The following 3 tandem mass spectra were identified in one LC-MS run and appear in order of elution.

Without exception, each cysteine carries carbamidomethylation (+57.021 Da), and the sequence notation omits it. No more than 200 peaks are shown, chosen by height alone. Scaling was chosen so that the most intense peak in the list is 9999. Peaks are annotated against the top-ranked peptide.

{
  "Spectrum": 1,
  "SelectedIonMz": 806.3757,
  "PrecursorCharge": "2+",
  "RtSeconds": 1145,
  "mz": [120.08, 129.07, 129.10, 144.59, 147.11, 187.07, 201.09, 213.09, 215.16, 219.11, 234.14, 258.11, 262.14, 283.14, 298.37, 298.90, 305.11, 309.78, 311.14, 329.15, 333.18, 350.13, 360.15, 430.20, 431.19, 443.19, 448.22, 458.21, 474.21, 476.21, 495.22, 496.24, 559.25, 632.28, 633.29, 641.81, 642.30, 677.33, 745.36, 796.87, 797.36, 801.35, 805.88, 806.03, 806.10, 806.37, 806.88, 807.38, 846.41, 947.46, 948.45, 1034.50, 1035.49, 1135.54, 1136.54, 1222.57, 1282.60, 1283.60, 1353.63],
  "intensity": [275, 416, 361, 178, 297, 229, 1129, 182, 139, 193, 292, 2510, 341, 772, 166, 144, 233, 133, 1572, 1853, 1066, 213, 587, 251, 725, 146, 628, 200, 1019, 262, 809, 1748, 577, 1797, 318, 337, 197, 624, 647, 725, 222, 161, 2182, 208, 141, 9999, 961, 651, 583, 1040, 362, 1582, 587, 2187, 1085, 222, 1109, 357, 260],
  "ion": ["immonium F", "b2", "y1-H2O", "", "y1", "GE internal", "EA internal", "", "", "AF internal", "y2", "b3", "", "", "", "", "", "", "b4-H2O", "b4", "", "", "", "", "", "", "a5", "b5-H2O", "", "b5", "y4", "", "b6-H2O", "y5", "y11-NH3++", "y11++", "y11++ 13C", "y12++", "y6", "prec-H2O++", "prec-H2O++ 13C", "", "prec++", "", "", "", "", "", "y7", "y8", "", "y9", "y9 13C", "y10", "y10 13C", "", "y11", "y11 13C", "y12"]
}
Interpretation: AGEAFTSTTIHCTSK at M+1
Confidence: confident, 99%
Molecular formula: C67H107N19O25S; Share of listed intensity explained: 57%; Bonds covered: 12 of 14; Neutral mass: 1610.737 Da (M+1 peak)

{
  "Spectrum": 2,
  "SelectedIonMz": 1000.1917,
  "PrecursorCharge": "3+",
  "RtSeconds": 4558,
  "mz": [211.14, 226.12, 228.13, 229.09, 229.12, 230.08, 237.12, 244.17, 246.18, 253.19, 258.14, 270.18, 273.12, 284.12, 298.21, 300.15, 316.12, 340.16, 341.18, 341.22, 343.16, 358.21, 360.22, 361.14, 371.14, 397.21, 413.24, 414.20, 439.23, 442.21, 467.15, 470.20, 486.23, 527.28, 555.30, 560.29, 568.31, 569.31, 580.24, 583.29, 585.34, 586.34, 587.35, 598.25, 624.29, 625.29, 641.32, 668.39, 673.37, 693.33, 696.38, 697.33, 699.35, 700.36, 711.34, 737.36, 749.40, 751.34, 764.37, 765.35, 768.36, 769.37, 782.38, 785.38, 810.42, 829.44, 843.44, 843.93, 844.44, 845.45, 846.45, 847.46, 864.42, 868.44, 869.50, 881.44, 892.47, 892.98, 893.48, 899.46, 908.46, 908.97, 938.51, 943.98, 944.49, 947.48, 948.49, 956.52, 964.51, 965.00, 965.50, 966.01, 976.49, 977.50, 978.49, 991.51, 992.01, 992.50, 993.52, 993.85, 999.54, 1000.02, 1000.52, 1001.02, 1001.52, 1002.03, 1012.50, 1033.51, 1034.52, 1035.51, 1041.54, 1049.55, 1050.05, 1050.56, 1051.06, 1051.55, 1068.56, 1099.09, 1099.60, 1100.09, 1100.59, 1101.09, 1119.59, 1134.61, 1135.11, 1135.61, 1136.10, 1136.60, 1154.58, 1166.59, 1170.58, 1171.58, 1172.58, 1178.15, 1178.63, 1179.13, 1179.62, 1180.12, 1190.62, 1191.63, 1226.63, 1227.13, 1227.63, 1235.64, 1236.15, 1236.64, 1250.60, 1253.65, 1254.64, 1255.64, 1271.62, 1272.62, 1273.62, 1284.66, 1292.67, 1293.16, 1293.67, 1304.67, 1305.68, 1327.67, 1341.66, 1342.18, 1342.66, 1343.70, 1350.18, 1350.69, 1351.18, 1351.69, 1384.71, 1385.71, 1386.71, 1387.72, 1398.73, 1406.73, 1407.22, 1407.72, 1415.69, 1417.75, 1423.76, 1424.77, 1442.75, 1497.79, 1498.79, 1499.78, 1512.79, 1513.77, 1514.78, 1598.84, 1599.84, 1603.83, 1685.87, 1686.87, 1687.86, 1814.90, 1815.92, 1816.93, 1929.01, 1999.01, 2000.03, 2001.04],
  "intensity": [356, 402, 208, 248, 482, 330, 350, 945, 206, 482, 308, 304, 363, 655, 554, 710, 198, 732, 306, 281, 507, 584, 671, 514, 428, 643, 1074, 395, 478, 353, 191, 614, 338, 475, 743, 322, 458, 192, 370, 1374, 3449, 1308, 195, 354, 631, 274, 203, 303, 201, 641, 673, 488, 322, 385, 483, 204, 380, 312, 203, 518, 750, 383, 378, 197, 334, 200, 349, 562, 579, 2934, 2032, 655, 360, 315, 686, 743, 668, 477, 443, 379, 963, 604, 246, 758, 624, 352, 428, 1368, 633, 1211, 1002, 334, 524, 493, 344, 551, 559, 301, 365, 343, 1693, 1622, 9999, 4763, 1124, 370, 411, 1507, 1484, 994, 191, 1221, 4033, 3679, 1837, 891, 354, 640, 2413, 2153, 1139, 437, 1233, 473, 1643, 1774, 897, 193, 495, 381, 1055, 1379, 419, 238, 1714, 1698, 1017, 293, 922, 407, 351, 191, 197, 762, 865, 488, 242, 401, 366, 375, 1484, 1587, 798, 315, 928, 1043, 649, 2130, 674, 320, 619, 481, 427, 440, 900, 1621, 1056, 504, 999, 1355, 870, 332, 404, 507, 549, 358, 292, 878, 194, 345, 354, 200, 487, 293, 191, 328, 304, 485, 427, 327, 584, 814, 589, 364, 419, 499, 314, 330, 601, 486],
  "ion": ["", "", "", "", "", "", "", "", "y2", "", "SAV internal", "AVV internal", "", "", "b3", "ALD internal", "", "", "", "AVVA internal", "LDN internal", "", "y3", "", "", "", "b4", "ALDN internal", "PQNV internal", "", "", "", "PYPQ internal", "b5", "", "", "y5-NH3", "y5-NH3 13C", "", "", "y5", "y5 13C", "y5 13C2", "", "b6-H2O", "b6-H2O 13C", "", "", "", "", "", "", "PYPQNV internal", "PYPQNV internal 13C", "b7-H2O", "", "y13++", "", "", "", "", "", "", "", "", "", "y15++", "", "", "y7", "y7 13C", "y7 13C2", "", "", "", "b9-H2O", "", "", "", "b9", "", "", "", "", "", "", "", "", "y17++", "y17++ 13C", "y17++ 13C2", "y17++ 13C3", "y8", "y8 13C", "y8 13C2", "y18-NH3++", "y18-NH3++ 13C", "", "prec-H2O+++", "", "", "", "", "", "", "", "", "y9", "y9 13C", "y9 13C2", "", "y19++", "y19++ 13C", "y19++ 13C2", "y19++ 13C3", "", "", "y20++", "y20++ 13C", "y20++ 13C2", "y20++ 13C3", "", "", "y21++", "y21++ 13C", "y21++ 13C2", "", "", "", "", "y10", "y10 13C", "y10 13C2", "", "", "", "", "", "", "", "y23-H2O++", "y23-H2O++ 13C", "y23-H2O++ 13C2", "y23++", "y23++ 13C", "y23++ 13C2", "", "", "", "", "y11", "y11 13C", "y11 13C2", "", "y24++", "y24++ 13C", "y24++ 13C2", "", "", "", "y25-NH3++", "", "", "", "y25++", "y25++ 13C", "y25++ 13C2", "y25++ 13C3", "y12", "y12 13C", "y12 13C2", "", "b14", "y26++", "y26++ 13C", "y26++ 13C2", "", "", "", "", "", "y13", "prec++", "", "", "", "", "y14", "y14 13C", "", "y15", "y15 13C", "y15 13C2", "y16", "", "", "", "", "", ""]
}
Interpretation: IALDNN(deam)SAVVALESTIITHGMPYPQNVK at M+2
Confidence: fairly confident, 85%
Molecular formula: C132H214N34O43S; Share of listed intensity explained: 52%; Bonds covered: 21 of 27; Neutral mass: 2997.553 Da (M+2 peak)

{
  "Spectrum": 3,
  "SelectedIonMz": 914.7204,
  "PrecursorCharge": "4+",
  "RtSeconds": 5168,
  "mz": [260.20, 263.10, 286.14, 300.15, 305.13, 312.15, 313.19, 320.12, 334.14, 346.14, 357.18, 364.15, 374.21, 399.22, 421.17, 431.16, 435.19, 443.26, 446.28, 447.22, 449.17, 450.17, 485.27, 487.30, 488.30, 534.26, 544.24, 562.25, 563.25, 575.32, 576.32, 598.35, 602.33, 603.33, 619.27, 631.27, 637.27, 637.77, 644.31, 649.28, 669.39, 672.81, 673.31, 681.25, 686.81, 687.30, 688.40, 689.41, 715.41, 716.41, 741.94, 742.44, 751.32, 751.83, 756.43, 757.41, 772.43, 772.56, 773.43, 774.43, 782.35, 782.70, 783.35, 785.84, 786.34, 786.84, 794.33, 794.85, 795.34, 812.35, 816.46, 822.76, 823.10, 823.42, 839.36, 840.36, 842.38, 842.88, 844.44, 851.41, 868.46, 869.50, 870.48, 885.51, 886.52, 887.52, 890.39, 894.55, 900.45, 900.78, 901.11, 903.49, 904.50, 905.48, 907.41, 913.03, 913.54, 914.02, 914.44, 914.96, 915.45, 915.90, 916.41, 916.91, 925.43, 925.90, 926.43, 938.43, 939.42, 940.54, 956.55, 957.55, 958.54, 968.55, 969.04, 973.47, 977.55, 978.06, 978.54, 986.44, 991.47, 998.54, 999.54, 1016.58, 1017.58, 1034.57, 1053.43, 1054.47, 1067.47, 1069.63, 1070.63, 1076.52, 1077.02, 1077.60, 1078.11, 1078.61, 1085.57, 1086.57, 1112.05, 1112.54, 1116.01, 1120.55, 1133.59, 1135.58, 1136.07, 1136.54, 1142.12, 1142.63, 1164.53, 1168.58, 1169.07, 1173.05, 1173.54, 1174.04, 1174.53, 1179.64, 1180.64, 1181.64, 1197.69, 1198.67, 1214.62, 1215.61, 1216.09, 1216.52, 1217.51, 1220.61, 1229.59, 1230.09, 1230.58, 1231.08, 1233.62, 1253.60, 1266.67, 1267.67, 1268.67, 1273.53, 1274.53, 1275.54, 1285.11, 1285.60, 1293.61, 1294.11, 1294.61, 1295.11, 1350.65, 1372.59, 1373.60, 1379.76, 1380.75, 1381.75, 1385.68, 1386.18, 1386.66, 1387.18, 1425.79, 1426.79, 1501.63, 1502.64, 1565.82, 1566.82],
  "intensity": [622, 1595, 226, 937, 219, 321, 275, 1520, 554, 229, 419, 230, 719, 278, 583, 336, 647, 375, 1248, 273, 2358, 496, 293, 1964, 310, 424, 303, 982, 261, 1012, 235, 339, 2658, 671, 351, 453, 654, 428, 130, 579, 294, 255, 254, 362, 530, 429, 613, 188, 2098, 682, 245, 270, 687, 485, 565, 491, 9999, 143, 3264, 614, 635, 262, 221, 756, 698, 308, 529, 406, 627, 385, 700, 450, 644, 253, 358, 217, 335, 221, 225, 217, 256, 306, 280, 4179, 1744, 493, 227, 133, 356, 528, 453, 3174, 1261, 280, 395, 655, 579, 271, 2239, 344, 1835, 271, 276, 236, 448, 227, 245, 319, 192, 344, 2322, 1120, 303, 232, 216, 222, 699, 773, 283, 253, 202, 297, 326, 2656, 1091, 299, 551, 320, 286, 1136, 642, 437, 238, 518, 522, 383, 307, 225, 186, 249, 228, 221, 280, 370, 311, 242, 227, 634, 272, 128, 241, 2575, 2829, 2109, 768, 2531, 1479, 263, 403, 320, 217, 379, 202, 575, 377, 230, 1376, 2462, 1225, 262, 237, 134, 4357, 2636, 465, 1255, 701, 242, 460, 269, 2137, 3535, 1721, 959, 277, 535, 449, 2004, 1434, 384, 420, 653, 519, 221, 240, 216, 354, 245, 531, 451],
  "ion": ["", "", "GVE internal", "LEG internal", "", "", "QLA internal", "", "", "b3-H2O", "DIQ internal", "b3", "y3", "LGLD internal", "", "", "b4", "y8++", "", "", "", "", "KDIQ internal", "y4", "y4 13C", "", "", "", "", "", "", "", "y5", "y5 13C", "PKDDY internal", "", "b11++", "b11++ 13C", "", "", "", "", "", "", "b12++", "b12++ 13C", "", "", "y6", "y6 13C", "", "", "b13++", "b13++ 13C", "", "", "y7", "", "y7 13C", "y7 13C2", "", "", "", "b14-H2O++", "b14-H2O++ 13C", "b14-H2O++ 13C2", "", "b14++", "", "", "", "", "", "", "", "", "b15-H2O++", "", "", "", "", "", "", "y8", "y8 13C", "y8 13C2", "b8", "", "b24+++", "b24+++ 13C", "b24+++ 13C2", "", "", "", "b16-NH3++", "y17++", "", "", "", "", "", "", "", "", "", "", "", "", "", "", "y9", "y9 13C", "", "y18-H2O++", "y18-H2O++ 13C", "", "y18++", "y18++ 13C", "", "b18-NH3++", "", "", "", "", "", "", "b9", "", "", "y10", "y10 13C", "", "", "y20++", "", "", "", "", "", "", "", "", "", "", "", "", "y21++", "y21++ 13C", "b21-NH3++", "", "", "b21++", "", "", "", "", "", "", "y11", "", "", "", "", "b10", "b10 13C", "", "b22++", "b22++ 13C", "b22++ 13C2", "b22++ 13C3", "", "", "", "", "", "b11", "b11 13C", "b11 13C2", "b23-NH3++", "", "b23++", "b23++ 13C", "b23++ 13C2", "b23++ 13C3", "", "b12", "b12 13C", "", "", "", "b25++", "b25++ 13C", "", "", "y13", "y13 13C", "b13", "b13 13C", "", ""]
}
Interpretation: FSEAPKDDYYGVESLEGTLKDIQLALGLDLQAR at M+1
Confidence: confident, 98%
Molecular formula: C163H256N40O55; Share of listed intensity explained: 50%; Bonds covered: 22 of 32; Neutral mass: 3654.852 Da (M+1 peak)

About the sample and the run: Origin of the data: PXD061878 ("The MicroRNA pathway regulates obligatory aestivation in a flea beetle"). Source organism: Psylliodes chrysocephalus. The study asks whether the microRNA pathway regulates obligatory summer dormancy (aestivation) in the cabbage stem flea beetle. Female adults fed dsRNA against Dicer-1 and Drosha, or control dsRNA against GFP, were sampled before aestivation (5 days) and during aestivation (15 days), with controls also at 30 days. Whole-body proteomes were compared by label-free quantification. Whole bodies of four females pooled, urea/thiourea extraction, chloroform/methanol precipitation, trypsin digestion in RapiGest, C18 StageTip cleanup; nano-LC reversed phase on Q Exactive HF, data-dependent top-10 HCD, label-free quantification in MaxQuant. Peptides were generated by digestion with trypsin. The spectra were recorded with HCD fragmentation.